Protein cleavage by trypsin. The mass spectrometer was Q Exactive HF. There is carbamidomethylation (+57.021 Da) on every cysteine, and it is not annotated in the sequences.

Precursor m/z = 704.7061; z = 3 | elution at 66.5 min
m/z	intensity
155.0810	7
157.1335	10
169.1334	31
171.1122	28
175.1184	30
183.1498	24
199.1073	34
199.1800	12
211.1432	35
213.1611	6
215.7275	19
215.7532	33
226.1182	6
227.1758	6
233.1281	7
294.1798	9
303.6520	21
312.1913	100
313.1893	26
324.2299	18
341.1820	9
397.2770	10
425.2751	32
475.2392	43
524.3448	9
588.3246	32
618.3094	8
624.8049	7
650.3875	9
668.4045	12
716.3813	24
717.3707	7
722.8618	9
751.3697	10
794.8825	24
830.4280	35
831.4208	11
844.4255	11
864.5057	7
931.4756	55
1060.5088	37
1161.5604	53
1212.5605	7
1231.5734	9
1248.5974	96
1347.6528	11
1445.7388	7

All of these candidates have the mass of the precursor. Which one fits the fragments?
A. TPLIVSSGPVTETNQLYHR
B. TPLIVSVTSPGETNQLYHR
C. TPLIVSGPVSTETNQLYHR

Which one? C, TPLIVSGPVSTETNQLYHR. The b and y ions that match come to 15 for A, 14 for B and 21 for C.

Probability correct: 0.99
Assigned peaks: 175.1184 (y1); 475.2392 (y3); 588.3246 (y4); 716.3813 (y5); 830.4280 (y6); 931.4756 (y7); 1060.5088 (y8); 1161.5604 (y9); 1248.5974 (y10); 624.8049 (y10(2+)); 1347.6528 (y11); 722.8618 (y12(2+)); 751.3697 (y13(2+)); 794.8825 (y14(2+)); 844.4255 (y15(2+)); 199.1073 (b2); 312.1913 (b3); 425.2751 (b4); 524.3448 (b5); 668.4045 (b7); 864.5057 (b9); 1231.5734 (y10-17); 294.1798 (b3-18); 650.3875 (b7-18); 171.1122 (a2); 397.2770 (a4); 155.0810 (int. GP); 183.1498 (int. PL-28); 199.1800 (int. LI-28); 211.1432 (int. PL); 213.1611 (int. IV); 227.1758 (int. LI); 324.2299 (int. PLI); 341.1820 (int. VSGP)